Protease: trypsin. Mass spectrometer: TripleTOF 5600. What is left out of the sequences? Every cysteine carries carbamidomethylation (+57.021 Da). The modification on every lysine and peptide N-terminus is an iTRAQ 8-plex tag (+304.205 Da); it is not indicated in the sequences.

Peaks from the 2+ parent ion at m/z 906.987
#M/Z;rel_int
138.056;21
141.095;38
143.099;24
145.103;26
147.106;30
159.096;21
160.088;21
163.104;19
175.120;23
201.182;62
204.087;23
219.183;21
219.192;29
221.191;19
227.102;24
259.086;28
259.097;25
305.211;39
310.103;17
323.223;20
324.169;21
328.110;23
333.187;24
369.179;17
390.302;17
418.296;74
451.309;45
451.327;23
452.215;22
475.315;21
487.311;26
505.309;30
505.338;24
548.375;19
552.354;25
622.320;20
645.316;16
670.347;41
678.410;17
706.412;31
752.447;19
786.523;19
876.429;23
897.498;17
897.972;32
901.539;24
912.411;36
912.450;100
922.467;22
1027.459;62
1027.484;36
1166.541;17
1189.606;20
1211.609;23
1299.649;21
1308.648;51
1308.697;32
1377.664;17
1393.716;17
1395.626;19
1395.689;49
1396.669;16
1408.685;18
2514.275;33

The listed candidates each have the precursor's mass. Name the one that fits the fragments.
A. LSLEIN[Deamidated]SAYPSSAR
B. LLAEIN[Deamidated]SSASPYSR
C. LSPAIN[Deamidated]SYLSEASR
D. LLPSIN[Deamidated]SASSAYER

C: LSPAIN[Deamidated]SYLSEASR. How many b and y ions does each candidate match? 6 for A, 3 for B, 10 for C and 3 for D.

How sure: very high
Labelled peaks: 175.120: y1; 333.187: y3; 912.450: y8; 1027.459: y9; 1211.609: y11; 1308.648: y12; 1395.689: y13; 418.296: b1; 505.338: b2; 901.539: b6; 645.316: y6-NH3; 1377.664: y13-H2O; 487.311: b2-H2O; 390.302: a1; 897.972: p-H2O(2+)